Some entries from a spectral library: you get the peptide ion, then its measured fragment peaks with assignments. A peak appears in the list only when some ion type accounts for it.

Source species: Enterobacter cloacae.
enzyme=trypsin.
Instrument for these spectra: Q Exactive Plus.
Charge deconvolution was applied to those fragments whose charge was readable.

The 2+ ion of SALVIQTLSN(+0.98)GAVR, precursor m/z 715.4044
101.072 = 62 <immonium Q>
129.067 = 27 <GA internal>
131.082 = 30 <a2>
143.118 = 46 <AV-28 internal>
157.134 = 30 <AL-28 internal>
159.077 = 121 <b2>
171.113 = 44 <AV internal>
175.120 = 202 <y1>
185.129 = 38 <AL internal>
185.165 = 125 <LV-28 internal>
201.124 = 52 <LS internal>
212.103 = 33 <QT-18 internal>
213.160 = 95 <LV internal>
228.136 = 47 <GAV internal>
230.114 = 33 <QT internal>
242.151 = 68 <IQ internal>
254.151 = 30 <b3-18>
272.161 = 1000 <b3>
274.189 = 27 <y2>
343.162 = 31 <N(+0.98)GAV internal>
343.234 = 156 <a4>
353.219 = 50 <b4-18>
371.230 = 487 <b4>
402.247 = 457 <y4>
484.317 = 67 <b5>
517.274 = 177 <y5>
604.307 = 353 <y6>
717.392 = 269 <y7>
818.439 = 583 <y8>
928.490 = 151 <y9-18>
929.477 = 239 <y9-17>
946.498 = 668 <y9>
1059.582 = 850 <y10>
1158.658 = 65 <y11>
Estimated confidence: near certain

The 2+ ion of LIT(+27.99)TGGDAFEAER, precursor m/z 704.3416
120.081 = 195 <immonium F>
175.119 = 354 <y1>
199.181 = 970 <a2>
227.176 = 398 <b2>
286.151 = 64 <y2-18>
356.219 = 67 <b3>
375.200 = 90 <y3>
504.243 = 68 <y4>
651.308 = 97 <y5>
722.347 = 316 <y6>
837.373 = 104 <y7>
894.396 = 217 <y8>
951.417 = 567 <y9>
1052.466 = 344 <y10>
1163.499 = 1000 <y11-18>
1181.505 = 421 <y11>
Estimated confidence: very likely

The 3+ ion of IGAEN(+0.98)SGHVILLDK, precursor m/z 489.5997
102.056 = 362 <immonium E>
110.072 = 984 <immonium H>
129.103 = 928 <y1-18>
130.086 = 462 <y1-17>
143.118 = 295 <a2>
147.113 = 797 <y1>
171.113 = 432 <b2>
262.140 = 535 <y2>
375.224 = 210 <y3>
601.393 = 242 <y5>
613.321 = 162 <y11^2+>
668.343 = 144 <y13-18^2+>
700.455 = 242 <y6>
894.540 = 136 <y8>
981.575 = 458 <y9>
1096.602 = 1000 <y10>
1207.631 = 601 <y11-18>
1225.618 = 88 <y11>
1296.669 = 129 <y12>
1353.705 = 492 <y13>
Estimated confidence: near certain